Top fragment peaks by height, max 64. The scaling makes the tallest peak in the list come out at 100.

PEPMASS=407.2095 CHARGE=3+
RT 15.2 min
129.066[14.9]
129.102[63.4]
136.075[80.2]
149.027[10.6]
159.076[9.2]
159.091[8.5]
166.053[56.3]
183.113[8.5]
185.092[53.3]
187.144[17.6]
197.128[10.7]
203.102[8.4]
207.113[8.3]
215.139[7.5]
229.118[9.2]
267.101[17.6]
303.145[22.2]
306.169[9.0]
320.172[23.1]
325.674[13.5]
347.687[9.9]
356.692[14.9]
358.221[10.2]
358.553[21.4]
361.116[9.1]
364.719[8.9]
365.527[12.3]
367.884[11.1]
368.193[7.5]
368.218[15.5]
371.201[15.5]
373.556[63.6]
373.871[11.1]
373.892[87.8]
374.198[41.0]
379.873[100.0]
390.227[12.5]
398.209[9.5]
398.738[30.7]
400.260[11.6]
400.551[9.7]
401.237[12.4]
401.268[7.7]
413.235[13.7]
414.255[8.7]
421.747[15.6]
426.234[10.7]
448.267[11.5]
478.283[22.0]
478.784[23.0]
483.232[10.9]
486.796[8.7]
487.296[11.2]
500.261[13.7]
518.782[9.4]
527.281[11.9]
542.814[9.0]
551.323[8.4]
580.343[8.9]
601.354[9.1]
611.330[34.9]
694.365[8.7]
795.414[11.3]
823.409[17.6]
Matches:
  YRYKTIQTM(+15.99) (almost certain)
Modifications: oxidation on M9; Molecular formula: C54H86N14O16S; Calculated monoisotopic mass: 1218.6067 Da; Cleavages seen: 7 of 8; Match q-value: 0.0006; Protein match: Signal transducer and activator of transcription 4 (STAT4, Q14765); Residues: 173-181; Measured neutral mass: 1218.607 Da; Stretches of unproven order: Y1-R2
Interpreted peaks: y1 at 166.053, y2 at 267.101, b2 at 320.172, b3 at 483.232, b4 at 611.330, b4(2+) at 306.169, b5(2+) at 356.692, b6(2+) at 413.235, y2-CH4SO at 203.102, b2-NH3 at 303.145, b5-H2O at 694.365, b5-H2O(2+) at 347.687, b8-H2O(2+) at 518.782, internal RYK at 448.267, imm Y at 136.075

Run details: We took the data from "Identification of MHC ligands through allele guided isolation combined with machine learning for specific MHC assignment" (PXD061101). Origin (species): Homo sapiens. Conditions of this sample: strain: LP-1; material: cell line MHC class I immunopeptides; extract: sequential acetonitrile elution (mix). Enzyme field: none; sample not digested. The peptide ions were fragmented by HCD; the mass spectrometer was Q Exactive.